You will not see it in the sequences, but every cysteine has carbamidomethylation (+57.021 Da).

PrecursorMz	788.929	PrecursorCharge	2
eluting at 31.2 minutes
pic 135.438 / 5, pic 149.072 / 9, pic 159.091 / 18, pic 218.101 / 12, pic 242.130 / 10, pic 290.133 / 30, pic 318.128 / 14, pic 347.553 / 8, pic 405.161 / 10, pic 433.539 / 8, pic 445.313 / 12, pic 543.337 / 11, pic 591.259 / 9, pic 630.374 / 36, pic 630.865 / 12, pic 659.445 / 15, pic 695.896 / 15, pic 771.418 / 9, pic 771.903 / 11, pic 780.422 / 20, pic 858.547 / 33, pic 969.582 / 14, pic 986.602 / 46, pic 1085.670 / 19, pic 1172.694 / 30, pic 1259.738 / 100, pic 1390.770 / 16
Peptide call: WMSSVQAQTILGKK (0.99)
PTMs: none
Chemical formula: C70H117N19O20S
Monoisotopic mass: 1575.8443 Da
Bonds covered: 8 of 13
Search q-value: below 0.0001
Protein: Putative ABC transporter-binding protein (FEAC_27220, A0A0D8FQH5)
Measured neutral mass: 1575.843 Da
Ion assignments:
* 1259.738 = y12
* 986.602 = y9
* 630.374 = y12++
* 858.547 = y8
* 1172.694 = y11
* 290.133 = a2
* 780.422 = p-NH3++
* 1085.670 = y10
* 159.091 = immonium W
* 1390.770 = y13
* 659.445 = y6
* 695.896 = y13++
* 318.128 = b2
* 969.582 = y9-NH3
* 445.313 = y4
* 543.337 = y10++
* 405.161 = b3
* 591.259 = b5

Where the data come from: This one is from Ferrimicrobium acidiphilum DSM 19497. Conditions of this sample: strain: DSM 19497; material: cells. Cleaved with trypsin. The instrument was Orbitrap Fusion, and the fragmentation method was HCD.